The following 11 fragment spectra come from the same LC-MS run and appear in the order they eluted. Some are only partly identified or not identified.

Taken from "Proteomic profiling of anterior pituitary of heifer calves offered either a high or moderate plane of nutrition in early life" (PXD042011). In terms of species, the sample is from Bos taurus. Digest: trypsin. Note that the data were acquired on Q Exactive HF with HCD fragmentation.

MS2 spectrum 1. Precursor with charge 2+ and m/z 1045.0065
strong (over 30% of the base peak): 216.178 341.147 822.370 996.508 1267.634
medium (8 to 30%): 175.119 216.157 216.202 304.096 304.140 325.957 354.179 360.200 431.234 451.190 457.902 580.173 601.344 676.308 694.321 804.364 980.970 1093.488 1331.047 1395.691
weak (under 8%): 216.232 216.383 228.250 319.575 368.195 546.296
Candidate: GAPGADGPAGAP(+15.99)GTP(+15.99)GPQGIAGQR
Probability correct: 35%
Close rivals: anything else (65%)
Peaks accounted for: 175.119 -> y_1 | 341.147 -> internal-PGAD | 354.179 -> b_5 | 360.200 -> y_3 | 431.234 -> y_4 | 451.190 -> b_6-H2O | 601.344 -> y_6 | 676.308 -> b_9-H2O | 694.321 -> b_9 | 804.364 -> b_11-H2O | 822.370 -> b_11 | 980.970 -> y_22 2+ | 996.508 -> y_10 | 1093.488 -> b_14 | 1267.634 -> y_13 | 1395.691 -> y_15

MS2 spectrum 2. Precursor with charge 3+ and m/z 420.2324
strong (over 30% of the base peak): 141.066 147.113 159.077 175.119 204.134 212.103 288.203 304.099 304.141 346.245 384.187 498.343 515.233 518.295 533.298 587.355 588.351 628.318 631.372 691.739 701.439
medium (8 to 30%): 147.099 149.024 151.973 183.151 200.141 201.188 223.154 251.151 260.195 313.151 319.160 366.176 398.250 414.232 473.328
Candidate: PNTAMLLGDAKK
Probability correct: 99%
PTMs: none; Share of listed intensity explained: 36%; Backbone bonds with an ion: 8 of 11; Source protein: NAD(P) transhydrogenase, mitochondrial (NNT, P11024); Species: Bos taurus; Order not fixed by the main ion series: P1-N2, G8-D9, A10-K11
Peaks accounted for: 147.113 -> y_1 | 212.103 -> b_2 | 313.151 -> b_3 | 346.245 -> y_3 | 366.176 -> b_4-H2O | 384.187 -> b_4 | 414.232 -> precursor-H2O 3+ | 515.233 -> b_5 | 518.295 -> y_5 | 628.318 -> b_6 | 631.372 -> y_6

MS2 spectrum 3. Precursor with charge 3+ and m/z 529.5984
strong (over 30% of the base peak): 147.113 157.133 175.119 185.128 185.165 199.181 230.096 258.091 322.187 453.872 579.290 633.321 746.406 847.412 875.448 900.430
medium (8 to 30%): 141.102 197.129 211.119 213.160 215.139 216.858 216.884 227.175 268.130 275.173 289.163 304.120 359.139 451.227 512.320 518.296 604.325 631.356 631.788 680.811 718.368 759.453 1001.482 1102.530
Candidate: LLPC(+57.02)TTPSHQEFR at M+1
Probability correct: 99%
PTMs: carbamidomethylation on C4; Share of listed intensity explained: 33%; Backbone bonds with an ion: 9 of 12; Source protein: FRAS1-related extracellular matrix protein 2 (FREM2, F1MFH3); Species: Bos taurus; Order not fixed by the main ion series: P7-H9
Peaks accounted for: 175.119 -> y_1 | 199.181 -> a_2 | 227.175 -> b_2 | 322.187 -> y_2 | 359.139 -> internal-PC(+57.02)T | 451.227 -> y_3 | 579.290 -> y_4 | 631.788 -> y_10 2+ | 900.430 -> y_7 | 1001.482 -> y_8 | 1102.530 -> y_9

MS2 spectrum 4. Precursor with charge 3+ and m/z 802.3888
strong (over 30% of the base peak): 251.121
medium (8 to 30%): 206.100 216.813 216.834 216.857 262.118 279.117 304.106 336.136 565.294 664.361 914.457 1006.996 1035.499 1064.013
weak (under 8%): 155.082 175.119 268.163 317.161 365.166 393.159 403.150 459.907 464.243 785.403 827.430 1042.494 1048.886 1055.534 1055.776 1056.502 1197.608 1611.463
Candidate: MFGGPGTASRPSSTR(+0.98)SYVTTSTR
Probability correct: 35%
Close rivals: anything else (65%)
Peaks accounted for: 155.082 -> internal-GP | 175.119 -> y_1 | 251.121 -> a_2 | 262.118 -> internal-FGG | 279.117 -> b_2 | 336.136 -> b_3 | 365.166 -> a_4 | 393.159 -> b_4 | 464.243 -> y_4 | 565.294 -> y_5 | 664.361 -> y_6 | 827.430 -> y_7 | 914.457 -> y_8 | 1006.996 -> y_19 2+ | 1035.499 -> y_20 2+ | 1042.494 -> b_11-NH3 | 1056.502 -> b_21-H2O 2+ | 1064.013 -> y_21 2+

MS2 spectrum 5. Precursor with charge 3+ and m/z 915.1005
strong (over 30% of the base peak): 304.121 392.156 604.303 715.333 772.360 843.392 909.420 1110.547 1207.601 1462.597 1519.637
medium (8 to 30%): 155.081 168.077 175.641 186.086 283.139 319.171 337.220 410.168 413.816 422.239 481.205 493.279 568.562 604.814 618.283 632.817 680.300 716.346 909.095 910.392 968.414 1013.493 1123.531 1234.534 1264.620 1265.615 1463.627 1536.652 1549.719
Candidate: QGPSGASGERGPP(+15.99)GPMGPPGLAGPP(+15.99)GESGR
Probability correct: 35%
Close rivals: anything else (65%)
Peaks accounted for: 155.081 -> internal-GP | 168.077 -> b_2-H2O | 186.086 -> b_2 | 283.139 -> b_3 | 319.171 -> y_3 | 410.168 -> b_5-NH3 | 481.205 -> b_6-NH3 | 604.303 -> y_13 2+ | 618.283 -> y_6 | 632.817 -> y_14 2+ | 715.333 -> y_7 | 772.360 -> y_8 | 843.392 -> y_9 | 909.095 -> precursor-H2O 3+ | 909.420 -> precursor-NH3 3+ | 910.392 -> b_10-NH3 | 1013.493 -> y_11 | 1110.547 -> y_12 | 1123.531 -> y_24 2+ | 1207.601 -> y_13 | 1234.534 -> b_14-NH3 | 1264.620 -> y_14 | 1265.615 -> y_14 isotope

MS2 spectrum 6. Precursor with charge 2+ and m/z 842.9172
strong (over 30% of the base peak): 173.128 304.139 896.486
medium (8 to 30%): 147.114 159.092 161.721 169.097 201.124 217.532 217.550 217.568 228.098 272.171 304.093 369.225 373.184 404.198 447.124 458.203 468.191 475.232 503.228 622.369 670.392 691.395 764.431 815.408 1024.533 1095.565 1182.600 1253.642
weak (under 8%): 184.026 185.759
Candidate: STGWASAQPEPSLTPR
Probability correct: 90%
PTMs: none; Share of listed intensity explained: 53%; Backbone bonds with an ion: 7 of 15; Source protein: ADP-ribosylation factor GTPase-activating protein 3 (ARFGAP3, Q17R07); Species: Bos taurus; Order not fixed by the main ion series: S1-W4, P9-E10, P11-T14, P15-R16
Peaks accounted for: 159.092 -> imm(W) | 173.128 -> internal-SL-CO | 201.124 -> internal-SL | 228.098 -> b_3-H2O | 272.171 -> y_2 | 503.228 -> b_5 | 670.392 -> y_6 | 896.486 -> y_8 | 1024.533 -> y_9 | 1095.565 -> y_10 | 1182.600 -> y_11 | 1253.642 -> y_12

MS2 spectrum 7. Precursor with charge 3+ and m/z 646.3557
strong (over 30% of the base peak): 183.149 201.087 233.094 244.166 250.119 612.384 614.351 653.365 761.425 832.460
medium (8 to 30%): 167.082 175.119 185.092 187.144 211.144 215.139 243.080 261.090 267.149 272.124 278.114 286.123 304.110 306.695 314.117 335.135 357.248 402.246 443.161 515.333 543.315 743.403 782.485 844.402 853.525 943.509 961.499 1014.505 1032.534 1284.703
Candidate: PIAVGSQPMLTVGTTHISK
Probability correct: 55%
Close rivals: anything else (45%)
Peaks accounted for: 183.149 -> a_2 | 211.144 -> b_2 | 653.365 -> b_7 | 743.403 -> y_7 | 943.509 -> y_9 | 1284.703 -> y_12

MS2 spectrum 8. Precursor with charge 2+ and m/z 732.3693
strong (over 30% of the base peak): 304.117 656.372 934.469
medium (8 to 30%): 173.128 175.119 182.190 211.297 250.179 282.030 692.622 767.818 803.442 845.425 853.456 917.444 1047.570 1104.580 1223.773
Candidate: SNTGGLMFPVVEGR
Probability correct: 90%
PTMs: none; Share of listed intensity explained: 42%; Backbone bonds with an ion: 6 of 13; Source protein: Phosphatidylinositol glycan anchor biosynthesis class G (PIGG, A0AAF6DLK5); Species: Bos taurus; Order not fixed by the main ion series: S1-G4, P9-G13
Peaks accounted for: 175.119 -> y_1 | 656.372 -> y_6 | 803.442 -> y_7 | 917.444 -> y_8-NH3 | 934.469 -> y_8 | 1047.570 -> y_9 | 1104.580 -> y_10

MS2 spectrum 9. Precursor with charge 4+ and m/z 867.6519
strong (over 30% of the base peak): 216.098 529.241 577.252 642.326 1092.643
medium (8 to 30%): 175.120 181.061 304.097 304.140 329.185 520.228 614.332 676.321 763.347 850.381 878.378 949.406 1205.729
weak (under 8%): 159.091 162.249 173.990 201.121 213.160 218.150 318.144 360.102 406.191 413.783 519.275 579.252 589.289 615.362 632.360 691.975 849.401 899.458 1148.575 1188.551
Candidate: SQLEAVFLRDWDSPYSHDLDAAADSVGNAC(+57.02)R at M+2
Probability correct: 90%
PTMs: carbamidomethylation on C30; Share of listed intensity explained: 38%; Backbone bonds with an ion: 10 of 30; Source protein: 5'-3' exonuclease PLD3 (PLD3, Q2KJJ8); Species: Bos taurus; Order not fixed by the main ion series: S1-Q2, E4-A22, A29-C30
Peaks accounted for: 159.091 -> imm(W) | 175.120 -> y_1 | 216.098 -> b_2 | 329.185 -> b_3 | 406.191 -> y_3 | 520.228 -> y_4 | 577.252 -> y_5 | 676.321 -> y_6 | 763.347 -> y_7 | 878.378 -> y_8 | 949.406 -> y_9

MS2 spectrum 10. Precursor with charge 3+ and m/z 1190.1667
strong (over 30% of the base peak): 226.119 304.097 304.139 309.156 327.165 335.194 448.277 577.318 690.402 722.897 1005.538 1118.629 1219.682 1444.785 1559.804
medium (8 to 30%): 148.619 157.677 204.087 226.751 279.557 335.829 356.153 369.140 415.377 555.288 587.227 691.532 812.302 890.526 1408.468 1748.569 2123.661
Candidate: EAEGAEEGGAEDEDDDEEMDPQTIDSLIELSTK at M+1
Probability correct: 90%
PTMs: none; Share of listed intensity explained: 73%; Backbone bonds with an ion: 12 of 32; Source protein: Neurosecretory protein VGF (VGF, P86435); Species: Bos taurus; Order not fixed by the main ion series: E1-E6, E7-E17, E18-M19, P21-Q22, S26-L27, S31-K33
Peaks accounted for: 226.119 -> internal-PQ | 309.156 -> internal-PQT-H2O | 327.165 -> internal-PQT | 335.194 -> y_3 | 369.140 -> b_4-H2O | 448.277 -> y_4 | 577.318 -> y_5 | 587.227 -> b_6 | 690.402 -> y_6 | 722.897 -> y_13 2+ | 812.302 -> b_9-H2O | 890.526 -> y_8 | 1005.538 -> y_9 | 1118.629 -> y_10 | 1219.682 -> y_11 | 1444.785 -> y_13 | 1559.804 -> y_14 | 1748.569 -> b_17 | 2123.661 -> b_20

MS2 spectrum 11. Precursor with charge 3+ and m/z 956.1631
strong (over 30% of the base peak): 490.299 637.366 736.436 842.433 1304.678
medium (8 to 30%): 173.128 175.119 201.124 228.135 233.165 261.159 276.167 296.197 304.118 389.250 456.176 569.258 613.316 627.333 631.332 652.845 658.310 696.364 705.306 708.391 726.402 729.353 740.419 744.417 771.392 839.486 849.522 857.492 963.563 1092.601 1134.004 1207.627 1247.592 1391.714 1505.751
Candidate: VTLTTDLLSTSDLNSPDENLVFTITR at M+1
Probability correct: 99%
PTMs: none; Share of listed intensity explained: 76%; Backbone bonds with an ion: 17 of 25; Source protein: FRAS1-related extracellular matrix protein 2 (FREM2, F1MFH3); Species: Bos taurus; Order not fixed by the main ion series: V1-T2, L3-D6, S9-L13
Peaks accounted for: 173.128 -> a_2 | 175.119 -> y_1 | 201.124 -> b_2 | 228.135 -> internal-LN | 276.167 -> y_2 | 296.197 -> b_3-H2O | 389.250 -> y_3 | 490.299 -> y_4 | 569.258 -> internal-PDENL | 613.316 -> b_6-H2O | 631.332 -> b_6 | 637.366 -> y_5 | 652.845 -> y_11 2+ | 696.364 -> y_12 2+ | 726.402 -> b_7-H2O | 736.436 -> y_6 | 744.417 -> b_7 | 839.486 -> b_8-H2O | 849.522 -> y_7 | 857.492 -> b_8 | 963.563 -> y_8 | 1092.601 -> y_9 | 1207.627 -> y_10 | 1304.678 -> y_11 | 1391.714 -> y_12 | 1505.751 -> y_13